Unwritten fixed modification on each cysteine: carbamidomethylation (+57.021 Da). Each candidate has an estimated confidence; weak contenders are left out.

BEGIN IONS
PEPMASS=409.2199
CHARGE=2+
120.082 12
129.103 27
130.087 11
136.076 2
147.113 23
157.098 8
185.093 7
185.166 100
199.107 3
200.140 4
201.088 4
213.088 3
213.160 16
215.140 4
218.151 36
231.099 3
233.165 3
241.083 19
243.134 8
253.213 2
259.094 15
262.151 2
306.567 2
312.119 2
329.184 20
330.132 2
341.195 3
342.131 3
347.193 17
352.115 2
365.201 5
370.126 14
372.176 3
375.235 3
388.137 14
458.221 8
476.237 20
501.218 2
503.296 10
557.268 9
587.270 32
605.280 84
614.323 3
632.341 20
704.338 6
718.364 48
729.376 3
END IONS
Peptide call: VIEEEAK
Estimated confidence: 0.99
Also possible: none in contention
Modifications: none | Calculated mass: 816.4229 Da | Precursor mass error: +2.9 ppm | Explained intensity: 83% | Bond coverage: 6 of 6 | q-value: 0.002 | Precursor neutral mass: 816.425 Da | Order taken from the database: none
Assignments: 147.113: y1, 218.151: y2, 347.193: y3, 476.237: y4, 605.280: y5, 718.364: y6, 213.160: b2, 129.103: y1-H2O, 130.087: y1-NH3, 200.140: y2-H2O, 329.184: y3-H2O, 458.221: y4-H2O, 587.270: y5-H2O, 185.166: a2, 201.088: internal EA, 215.140: internal IE-CO, 231.099: internal EE-CO, 241.083: internal EE-H2O, 243.134: internal IE, 259.094: internal EE, 312.119: internal EEA-H2O, 330.132: internal EEA, 370.126: internal EEE-H2O, 372.176: internal IEE, 388.137: internal EEE, 501.218: internal IEEE

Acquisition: The biological source of the sample is Arabidopsis thaliana. Soluble proteins from ground 6 DAS seedlings in HEPES buffer, short SDS-PAGE, in-gel trypsin digestion; nanoLC on a 40 cm C18 column, 60 min gradient, Q Exactive HF DDA (top 30). The sample: strain: Col-0; genotype: wild type; material: seedlings (cotyledons); treatment: none (no lincomycin); time: 6 days after sowing; extract: soluble protein fraction. Digested with trypsin.